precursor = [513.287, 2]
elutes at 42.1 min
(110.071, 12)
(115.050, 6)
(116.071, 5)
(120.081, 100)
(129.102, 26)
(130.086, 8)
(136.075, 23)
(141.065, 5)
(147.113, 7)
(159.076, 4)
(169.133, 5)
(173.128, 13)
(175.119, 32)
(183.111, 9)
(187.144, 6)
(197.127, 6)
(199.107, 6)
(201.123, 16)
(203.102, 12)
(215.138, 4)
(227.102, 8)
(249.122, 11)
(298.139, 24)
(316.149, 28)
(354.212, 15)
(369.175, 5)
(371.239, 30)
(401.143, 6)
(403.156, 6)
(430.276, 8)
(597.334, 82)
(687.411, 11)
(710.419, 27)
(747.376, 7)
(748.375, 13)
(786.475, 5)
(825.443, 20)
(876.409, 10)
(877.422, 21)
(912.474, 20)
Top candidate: LSDLPEPVR, 99%
Modifications: none
Chemical formula: C45H76N12O15
Share of listed intensity explained: 52%
Backbone bonds with an ion: 6 of 8
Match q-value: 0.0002
Source protein: Transcriptional regulator (HMPREF9195_01957, A0AA87NPB9)
Location: 381-389
Precursor neutral mass: 1024.559 Da
Assignments: 169.133 int PV-CO | 173.128 a_2 | 175.119 y_1 | 183.111 b_2-H2O | 197.127 int PV | 199.107 int PE-CO | 201.123 b_2 | 227.102 int PE | 298.139 b_3-H2O | 316.149 b_3 | 354.212 y_3-NH3 | 371.239 y_3 | 597.334 y_5 | 710.419 y_6 | 825.443 y_7 | 912.474 y_8

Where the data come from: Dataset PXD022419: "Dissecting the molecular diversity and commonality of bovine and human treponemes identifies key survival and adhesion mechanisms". The sample was digested using trypsin. The instrument in this experiment was Q Exactive.